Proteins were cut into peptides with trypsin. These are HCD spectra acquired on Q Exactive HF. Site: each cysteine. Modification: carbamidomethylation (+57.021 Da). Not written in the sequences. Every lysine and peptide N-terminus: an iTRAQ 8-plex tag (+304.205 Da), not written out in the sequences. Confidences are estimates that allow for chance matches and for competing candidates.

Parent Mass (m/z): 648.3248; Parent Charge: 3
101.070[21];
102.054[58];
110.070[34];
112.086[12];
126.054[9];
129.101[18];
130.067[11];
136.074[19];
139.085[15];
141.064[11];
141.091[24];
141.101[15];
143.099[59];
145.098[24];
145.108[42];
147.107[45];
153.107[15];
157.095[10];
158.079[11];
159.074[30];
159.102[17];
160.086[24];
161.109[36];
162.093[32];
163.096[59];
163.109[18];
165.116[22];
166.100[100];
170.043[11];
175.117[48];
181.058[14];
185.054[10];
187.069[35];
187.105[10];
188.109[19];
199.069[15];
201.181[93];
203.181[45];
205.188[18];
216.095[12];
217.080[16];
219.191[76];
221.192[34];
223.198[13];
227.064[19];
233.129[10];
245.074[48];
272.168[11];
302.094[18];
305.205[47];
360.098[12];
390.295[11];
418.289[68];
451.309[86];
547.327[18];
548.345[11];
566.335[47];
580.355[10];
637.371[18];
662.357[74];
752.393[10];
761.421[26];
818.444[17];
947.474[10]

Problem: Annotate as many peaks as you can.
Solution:
  451.309 y(1)
  566.335 y(2)
  637.371 y(3)
  752.393 y(4)
  418.289 b(1)
  547.327 b(2)
  662.357 b(3)
  761.421 b(4)
  818.444 b(5)
  947.474 b(6)
  390.295 a(1)
  102.054 immonium E
  305.205 intact tag

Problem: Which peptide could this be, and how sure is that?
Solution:
* IEDVGEDEDADK: very high

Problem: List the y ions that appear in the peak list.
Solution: y1, y2, y3 and y4.

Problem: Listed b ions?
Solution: b1, b2, b3, b4, b5 and b6.

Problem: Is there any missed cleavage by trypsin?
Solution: Missed cleavages: none.